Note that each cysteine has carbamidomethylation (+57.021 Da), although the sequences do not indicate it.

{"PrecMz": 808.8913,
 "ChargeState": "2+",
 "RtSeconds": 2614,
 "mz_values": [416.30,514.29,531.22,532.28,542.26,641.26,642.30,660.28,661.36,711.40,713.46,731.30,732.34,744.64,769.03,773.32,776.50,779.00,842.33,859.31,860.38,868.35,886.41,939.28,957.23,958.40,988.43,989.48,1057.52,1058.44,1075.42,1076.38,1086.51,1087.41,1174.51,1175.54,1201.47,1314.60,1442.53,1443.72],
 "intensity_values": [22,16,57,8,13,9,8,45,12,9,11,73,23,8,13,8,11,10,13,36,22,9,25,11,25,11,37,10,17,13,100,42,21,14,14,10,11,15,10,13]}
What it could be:
1. ALQ(deam)EVSEQAEDLQR (95%)
Modified residues: deamidation on Q3; Calculated monoisotopic mass: 1615.7689 Da; Precursor mass error: -0.6 ppm; From protein: Flagellar attachment zone protein 1 conserved domain-containing protein (C4B63_49g71, A0A2V2V4Z1); Organism: Trypanosoma cruzi; Order not fixed by the main ion series: L2-E4
Matched peaks:
- 416.30: y3
- 514.29: a5
- 531.22: y4
- 532.28: y4 M+1
- 542.26: b5
- 660.28: y5
- 661.36: y5 M+1
- 731.30: y6
- 732.34: y6 M+1
- 773.32: y13(2+)
- 842.33: y7-NH3
- 859.31: y7
- 860.38: y7 M+1
- 868.35: b8-H2O
- 886.41: b8
- 988.43: y8
- 989.48: y8 M+1
- 1057.52: y9-H2O
- 1075.42: y9
- 1076.38: y9 M+1
- 1086.51: b10
- 1087.41: b10 M+1
- 1174.51: y10
- 1175.54: y10 M+1
- 1201.47: b11
- 1314.60: b12
- 1442.53: b13

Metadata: Sample source (organism): Trypanosoma cruzi Dm28c. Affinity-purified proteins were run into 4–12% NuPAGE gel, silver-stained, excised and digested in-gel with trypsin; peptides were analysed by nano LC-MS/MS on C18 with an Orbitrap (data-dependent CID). Conditions of this sample: strain: Dm28c; genotype: wild type. Digestion: trypsin. For these measurements the instrument was LTQ Orbitrap XL ETD. Fragment tolerance: 0.5 m/z.